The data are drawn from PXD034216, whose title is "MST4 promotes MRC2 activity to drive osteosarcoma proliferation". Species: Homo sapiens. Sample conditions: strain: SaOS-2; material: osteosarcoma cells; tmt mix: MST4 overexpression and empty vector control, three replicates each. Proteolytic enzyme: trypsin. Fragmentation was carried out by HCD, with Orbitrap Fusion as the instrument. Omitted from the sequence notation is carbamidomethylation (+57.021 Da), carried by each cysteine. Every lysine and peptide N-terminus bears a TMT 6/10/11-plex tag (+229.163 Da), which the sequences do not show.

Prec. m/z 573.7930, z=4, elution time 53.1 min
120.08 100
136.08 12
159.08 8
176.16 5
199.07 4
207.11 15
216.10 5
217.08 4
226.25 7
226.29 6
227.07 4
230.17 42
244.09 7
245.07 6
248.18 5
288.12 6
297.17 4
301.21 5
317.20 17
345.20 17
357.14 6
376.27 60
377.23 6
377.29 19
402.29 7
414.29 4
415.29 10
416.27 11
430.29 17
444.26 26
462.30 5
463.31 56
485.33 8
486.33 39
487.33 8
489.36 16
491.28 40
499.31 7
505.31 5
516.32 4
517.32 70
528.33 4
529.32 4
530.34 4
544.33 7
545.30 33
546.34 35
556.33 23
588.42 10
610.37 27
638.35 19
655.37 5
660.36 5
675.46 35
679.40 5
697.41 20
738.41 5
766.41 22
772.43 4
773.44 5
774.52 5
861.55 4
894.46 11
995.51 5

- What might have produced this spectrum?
    FNFQQTNEDELSFSK, probability 99%

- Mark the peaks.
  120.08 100 F immonium
136.08 12 n/a
159.08 8 n/a
176.16 5 n/a
199.07 4 n/a
207.11 15 n/a
216.10 5 n/a
217.08 4 n/a
226.25 7 n/a
226.29 6 n/a
227.07 4 n/a
230.17 42 cleaved tag
244.09 7 n/a
245.07 6 n/a
248.18 5 n/a
288.12 6 n/a
297.17 4 n/a
301.21 5 n/a
317.20 17 n/a
345.20 17 n/a
357.14 6 n/a
376.27 60 y1
377.23 6 n/a
377.29 19 n/a
402.29 7 n/a
414.29 4 n/a
415.29 10 n/a
416.27 11 n/a
430.29 17 n/a
444.26 26 n/a
462.30 5 n/a
463.31 56 y2
485.33 8 n/a
486.33 39 n/a
487.33 8 n/a
489.36 16 n/a
491.28 40 b2
499.31 7 n/a
505.31 5 n/a
516.32 4 n/a
517.32 70 n/a
528.33 4 n/a
529.32 4 n/a
530.34 4 n/a
544.33 7 n/a
545.30 33 n/a
546.34 35 n/a
556.33 23 n/a
588.42 10 n/a
610.37 27 y3
638.35 19 b3
655.37 5 n/a
660.36 5 n/a
675.46 35 n/a
679.40 5 y4-H2O
697.41 20 y4
738.41 5 a4
766.41 22 b4
772.43 4 n/a
773.44 5 n/a
774.52 5 n/a
861.55 4 n/a
894.46 11 b5
995.51 5 b6

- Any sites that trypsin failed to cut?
  There are none.

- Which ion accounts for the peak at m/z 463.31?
  The annotation at m/z 463.31 is y2, which stands for the last 2 residues (SK), charge 1+.

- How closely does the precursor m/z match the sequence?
  The expected m/z is 573.7942, making the error -2.0 ppm.

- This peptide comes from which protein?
  Rho guanine nucleotide exchange factor 7 (ARHGEF7, Q14155), residues 193 to 207.